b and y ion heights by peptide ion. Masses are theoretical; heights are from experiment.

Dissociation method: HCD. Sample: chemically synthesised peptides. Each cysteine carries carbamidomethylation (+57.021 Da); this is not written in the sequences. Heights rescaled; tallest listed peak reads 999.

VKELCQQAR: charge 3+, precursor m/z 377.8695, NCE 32
175.119;999 = y(1)
228.171;220 = b(2)
246.156;829 = y(2)
357.213;160 = b(3)
374.215;939 = y(3)
470.297;170 = b(4)
502.273;659 = y(4)
516.766;310 = y(8)^2+
662.304;300 = y(5)
775.388;350 = y(6)
904.431;250 = y(7)

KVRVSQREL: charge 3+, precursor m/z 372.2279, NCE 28
417.246;20 = y(3)
444.257;100 = y(7)^2+
493.791;999 = y(8)^2+
545.304;20 = y(4)
632.336;30 = y(5)
731.405;30 = y(6)

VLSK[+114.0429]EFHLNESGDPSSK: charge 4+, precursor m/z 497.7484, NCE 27
147.113;50 = y(1)
209.618;410 = y(4)^2+
213.160;210 = b(2)
234.145;100 = y(2)
267.132;10 = y(5)^2+
300.192;20 = b(3)
321.177;140 = y(3)
339.159;30 = y(7)^2+
418.230;999 = y(4)
437.895;10 = b(10)^3+
533.257;100 = y(5)
534.795;20 = b(8)^2+
585.773;30 = y(11)^2+
590.278;320 = y(6)
591.817;90 = b(9)^2+
592.611;100 = y(15)^3+
630.306;40 = y(16)^3+
656.338;200 = b(10)^2+
677.310;90 = y(7)
699.854;50 = b(11)^2+
723.828;20 = y(13)^2+
728.365;50 = b(12)^2+
785.878;70 = b(13)^2+
920.396;20 = y(9)
955.500;20 = b(7)

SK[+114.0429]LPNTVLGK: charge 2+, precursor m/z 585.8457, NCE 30
147.113;30 = y(1)
204.134;150 = y(2)
317.218;130 = y(3)
330.177;220 = b(2)
364.719;10 = y(7)^2+
416.287;30 = y(4)
443.261;400 = b(3)
517.334;30 = y(5)
542.330;30 = y(9)^2+
631.377;30 = y(6)
728.430;999 = y(7)
755.405;20 = b(6)
841.514;569 = y(8)
854.473;50 = b(7)
967.557;40 = b(8)

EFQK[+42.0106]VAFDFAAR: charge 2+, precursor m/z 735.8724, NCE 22
175.119;40 = y(1)
246.156;80 = y(2)
277.118;20 = b(2)
317.193;70 = y(3)
405.177;60 = b(3)
464.262;90 = y(4)
533.788;50 = y(9)^2+
575.282;170 = b(4)
579.289;180 = y(5)
597.817;330 = y(10)^2+
671.351;40 = y(11)^2+
674.351;230 = b(5)
726.357;350 = y(6)
745.388;90 = b(6)
797.394;999 = y(7)
892.456;40 = b(7)
896.462;440 = y(8)
1007.483;20 = b(8)
1066.568;200 = y(9)
1154.552;20 = b(9)
1194.627;40 = y(10)
1225.589;30 = b(10)
1296.626;10 = b(11)

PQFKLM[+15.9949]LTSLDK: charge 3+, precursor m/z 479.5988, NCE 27
147.113;330 = y(1)
226.119;440 = b(2)
262.140;190 = y(2)
307.687;30 = b(5)^2+
373.187;60 = b(3)
375.224;40 = y(3)
381.204;30 = b(6)^2+
412.215;20 = y(7)^2+
437.746;70 = b(7)^2+
462.256;150 = y(4)
488.270;50 = b(8)^2+
501.282;60 = b(4)
531.786;100 = b(9)^2+
532.805;140 = y(9)^2+
563.304;240 = y(5)
588.328;40 = b(10)^2+
606.339;999 = y(10)^2+
614.366;60 = b(5)
645.842;220 = b(11)^2+
670.368;390 = y(11)^2+
676.388;200 = y(6)
761.401;30 = b(6)
823.423;90 = y(7)
874.486;20 = b(7)
936.507;140 = y(8)
1062.565;20 = b(9)
1064.602;40 = y(9)

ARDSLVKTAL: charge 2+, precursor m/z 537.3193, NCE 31
132.102;60 = y(1)
203.139;180 = y(2)
228.146;30 = b(2)
304.187;150 = y(3)
343.172;40 = b(3)
385.730;70 = b(7)^2+
430.204;30 = b(4)
432.282;220 = y(4)
436.253;829 = b(8)^2+
471.772;779 = b(9)^2+
531.350;20 = y(5)
543.289;240 = b(5)
642.357;999 = b(6)
731.466;20 = y(7)
770.452;889 = b(7)
846.493;20 = y(8)
871.500;70 = b(8)

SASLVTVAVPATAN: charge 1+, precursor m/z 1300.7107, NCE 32
133.061;70 = y(1)
159.076;20 = b(2)
204.098;30 = y(2)
246.108;90 = b(3)
305.146;120 = y(3)
359.193;250 = b(4)
376.183;30 = y(4)
458.261;270 = b(5)
473.235;999 = y(5)
559.309;150 = b(6)
572.304;130 = y(6)
658.377;80 = b(7)
729.414;180 = b(8)
828.483;30 = b(9)

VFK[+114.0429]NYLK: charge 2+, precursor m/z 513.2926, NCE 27
147.113;290 = y(1)
247.144;230 = b(2)
260.197;90 = y(2)
390.224;60 = y(5)^2+
423.260;50 = y(3)
463.758;599 = y(6)^2+
489.282;90 = b(3)
537.303;220 = y(4)
603.325;20 = b(4)
766.388;60 = b(5)
779.441;999 = y(5)
879.472;110 = b(6)
926.509;509 = y(6)

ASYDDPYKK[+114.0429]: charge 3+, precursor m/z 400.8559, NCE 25
131.081;539 = y(1)^2+
159.076;509 = b(2)
261.156;150 = y(1)
322.140;30 = b(3)
325.187;390 = y(4)^2+
382.701;60 = y(5)^2+
389.251;130 = y(2)
440.214;30 = y(6)^2+
521.746;150 = y(7)^2+
552.194;50 = b(5)
552.314;150 = y(3)
565.262;70 = y(8)^2+
649.367;999 = y(4)
764.394;400 = y(5)
879.421;529 = y(6)

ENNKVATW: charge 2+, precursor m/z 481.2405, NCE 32
205.097;999 = y(1)
244.093;70 = b(2)
306.145;549 = y(2)
358.136;40 = b(3)
377.182;10 = y(3)
476.250;20 = y(4)
486.231;40 = b(4)
585.299;110 = b(5)
656.336;120 = b(6)
718.388;100 = y(6)
757.384;60 = b(7)
832.431;20 = y(7)

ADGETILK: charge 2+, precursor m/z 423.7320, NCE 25
147.113;150 = y(1)
187.071;420 = b(2)
244.093;30 = b(3)
260.197;160 = y(2)
373.135;10 = b(4)
373.281;50 = y(3)
388.213;20 = y(7)^2+
474.329;230 = y(4)
603.371;50 = y(5)
660.393;999 = y(6)
775.420;480 = y(7)

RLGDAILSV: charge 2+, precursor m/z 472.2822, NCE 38
118.086;340 = y(1)
205.118;669 = y(2)
270.192;10 = b(2)
327.214;20 = b(3)
442.241;789 = b(4)
513.278;979 = b(5)
626.362;999 = b(6)
739.446;240 = b(7)
826.478;40 = b(8)

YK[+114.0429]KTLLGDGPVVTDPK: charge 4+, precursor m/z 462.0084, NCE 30
136.074;120 = Y immonium
147.113;80 = y(1)
244.166;999 = y(2)
280.158;10 = y(5)^2+
359.193;40 = y(3)
364.201;10 = b(9)^3+
374.721;10 = b(5)^2+
431.263;20 = b(6)^2+
459.774;20 = b(7)^2+
460.240;230 = y(4)
517.287;80 = b(8)^2+
534.303;20 = b(3)
545.798;430 = b(9)^2+
559.309;400 = y(5)
561.321;20 = y(15)^3+
594.325;110 = b(10)^2+
635.351;40 = b(4)
643.859;90 = b(11)^2+
658.377;90 = y(6)
748.435;50 = b(5)
755.430;10 = y(7)
861.519;50 = b(6)
918.541;20 = b(7)
1033.568;10 = b(8)
1090.589;60 = b(9)